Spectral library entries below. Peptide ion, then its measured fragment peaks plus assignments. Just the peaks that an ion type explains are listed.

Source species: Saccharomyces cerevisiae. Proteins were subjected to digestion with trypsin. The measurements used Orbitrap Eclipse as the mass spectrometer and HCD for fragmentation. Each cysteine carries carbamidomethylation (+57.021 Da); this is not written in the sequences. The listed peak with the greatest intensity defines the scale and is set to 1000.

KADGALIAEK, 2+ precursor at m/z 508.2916
```
183.1117/132 b2-NH3
200.1396/100 b2
258.1445/237 y2-H2O
276.1555/146 y2
347.1939/277 y3
357.1768/106 int DGAL
460.2771/178 y4
499.7775/462 precursor-NH3 2+
556.3131/219 b6
573.3605/138 y5
669.3962/220 b7
701.4235/314 y7
740.4360/227 b8
816.4514/718 y8
869.4768/179 b9
887.4871/1000 y9
```
ID confidence: 99%